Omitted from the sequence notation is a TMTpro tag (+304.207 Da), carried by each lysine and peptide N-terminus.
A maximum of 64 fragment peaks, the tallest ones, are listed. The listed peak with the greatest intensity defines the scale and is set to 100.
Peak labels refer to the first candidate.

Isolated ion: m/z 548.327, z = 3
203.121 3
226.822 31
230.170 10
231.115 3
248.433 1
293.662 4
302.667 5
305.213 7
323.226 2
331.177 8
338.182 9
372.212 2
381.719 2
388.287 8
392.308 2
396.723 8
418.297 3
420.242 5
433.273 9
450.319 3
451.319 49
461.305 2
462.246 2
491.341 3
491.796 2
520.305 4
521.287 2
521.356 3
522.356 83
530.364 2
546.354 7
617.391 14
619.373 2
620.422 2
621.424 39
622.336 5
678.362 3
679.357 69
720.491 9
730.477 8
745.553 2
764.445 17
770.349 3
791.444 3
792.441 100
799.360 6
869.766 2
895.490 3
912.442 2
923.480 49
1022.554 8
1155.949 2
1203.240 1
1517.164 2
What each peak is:
203.12: MV-CO internal
231.12: MV internal
305.21: whole tag
420.24: b1
451.32: y1
521.29: b2
522.36: y2
621.42: y3
622.34: b3
679.36: b4
720.49: y4
764.45: a5
792.44: b5
895.49: a6
923.48: b6
1022.55: b7
Proposed sequence: DTTGLMVVAK - confident
Elemental formula: C60[13C]14H129N13[15N]4O21S | Theoretical neutral mass: 1641.9621 Da | Intensity explained: 71% | Order not fixed by the main ion series: none
Probable second peptide in the scan: QLALISGTTDYR [z=3] - y2 338.18, b2 546.35, b3 617.39, b4 730.48, y7 799.36, y8 912.44

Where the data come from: Proteolytic enzyme: trypsin. The measurements were made on Orbitrap Fusion Lumos.